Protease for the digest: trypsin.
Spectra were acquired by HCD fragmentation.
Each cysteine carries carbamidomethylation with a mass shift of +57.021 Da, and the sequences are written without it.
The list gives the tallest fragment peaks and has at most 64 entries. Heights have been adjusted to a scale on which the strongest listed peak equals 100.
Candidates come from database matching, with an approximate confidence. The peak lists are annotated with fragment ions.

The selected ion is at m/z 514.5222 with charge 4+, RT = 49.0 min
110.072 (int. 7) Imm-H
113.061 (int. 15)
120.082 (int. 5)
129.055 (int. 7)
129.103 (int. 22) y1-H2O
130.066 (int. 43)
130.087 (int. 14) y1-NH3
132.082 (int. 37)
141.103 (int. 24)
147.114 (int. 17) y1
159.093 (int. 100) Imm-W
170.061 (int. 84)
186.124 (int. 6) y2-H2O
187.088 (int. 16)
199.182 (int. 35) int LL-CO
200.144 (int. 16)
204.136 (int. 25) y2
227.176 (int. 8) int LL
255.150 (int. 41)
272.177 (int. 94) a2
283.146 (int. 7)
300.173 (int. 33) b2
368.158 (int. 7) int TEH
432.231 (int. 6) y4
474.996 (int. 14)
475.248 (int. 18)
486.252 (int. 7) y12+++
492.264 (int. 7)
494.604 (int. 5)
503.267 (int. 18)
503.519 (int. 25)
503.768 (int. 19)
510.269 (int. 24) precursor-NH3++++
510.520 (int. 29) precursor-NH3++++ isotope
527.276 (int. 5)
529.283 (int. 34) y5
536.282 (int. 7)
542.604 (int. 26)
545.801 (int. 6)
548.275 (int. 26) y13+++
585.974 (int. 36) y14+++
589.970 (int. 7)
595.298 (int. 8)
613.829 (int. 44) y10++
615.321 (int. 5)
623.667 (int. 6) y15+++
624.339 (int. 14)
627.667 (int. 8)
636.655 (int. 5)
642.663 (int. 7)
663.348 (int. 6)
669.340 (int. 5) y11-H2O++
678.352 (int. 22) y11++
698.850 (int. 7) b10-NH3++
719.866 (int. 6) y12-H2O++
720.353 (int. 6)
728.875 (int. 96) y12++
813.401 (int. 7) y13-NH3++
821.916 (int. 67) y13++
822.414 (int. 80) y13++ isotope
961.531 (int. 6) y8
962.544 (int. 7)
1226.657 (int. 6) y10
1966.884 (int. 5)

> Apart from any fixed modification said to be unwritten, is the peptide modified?
No reportable modification.

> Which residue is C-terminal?
K, that is, lysine.

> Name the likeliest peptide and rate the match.
  WLLWTEHQYRLPPMGK (confidence 0.99)